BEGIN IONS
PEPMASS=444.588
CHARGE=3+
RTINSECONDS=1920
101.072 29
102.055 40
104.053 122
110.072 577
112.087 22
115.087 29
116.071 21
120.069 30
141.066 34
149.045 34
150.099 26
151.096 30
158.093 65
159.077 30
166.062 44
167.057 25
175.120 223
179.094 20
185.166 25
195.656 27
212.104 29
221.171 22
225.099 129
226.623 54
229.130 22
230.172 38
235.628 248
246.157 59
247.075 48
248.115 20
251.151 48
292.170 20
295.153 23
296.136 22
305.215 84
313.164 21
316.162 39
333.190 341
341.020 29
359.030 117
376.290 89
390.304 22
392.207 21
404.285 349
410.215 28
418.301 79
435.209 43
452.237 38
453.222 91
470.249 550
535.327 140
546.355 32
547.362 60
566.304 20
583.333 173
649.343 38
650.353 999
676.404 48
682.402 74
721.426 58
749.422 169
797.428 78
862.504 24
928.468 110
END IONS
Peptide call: [TMTpro]-VMDVIHSAR (firm)
Monoisotopic mass: 1330.7352 Da
Matched intensity: 83%
Cleavages seen: 8 of 8
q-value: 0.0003
Source protein: CDP-diacylglycerol--glycerol-3-phosphate 3-phosphatidyltransferase, mitochondrial (Pgs1, Q8BHF7)
Protein positions: 304-312
Protein's organism: Mus musculus
Neutral mass: 1330.742 Da
Order not fixed by the main ion series: none
Explained peaks: 175.120 -> y1, 246.157 -> y2, 333.190 -> y3, 470.249 -> y4, 235.628 -> y4(2+), 583.333 -> y5, 292.170 -> y5(2+), 682.402 -> y6, 797.428 -> y7, 928.468 -> y8, 404.285 -> b1, 535.327 -> b2, 650.353 -> b3, 749.422 -> b4, 862.504 -> b5, 158.093 -> y1-17, 229.130 -> y2-17, 316.162 -> y3-17, 452.237 -> y4-18, 453.222 -> y4-17, 226.623 -> y4-18(2+), 566.304 -> y5-17, 376.290 -> a1, 721.426 -> a4, 141.066 -> SA-18 internal, 159.077 -> SA internal, 225.099 -> HS internal, 247.075 -> MD internal, 251.151 -> IH internal, 296.136 -> HSA internal, 104.053 -> imm(M), 110.072 -> imm(H), 112.087 -> imm(R-17), 305.215 -> cleaved tag

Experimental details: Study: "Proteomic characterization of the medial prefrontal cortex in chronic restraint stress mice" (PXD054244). Species of origin: Mus musculus. Recorded for this sample: material: medial prefrontal cortex. Enzyme: trypsin. Mass spectrometer used: Orbitrap Fusion Lumos.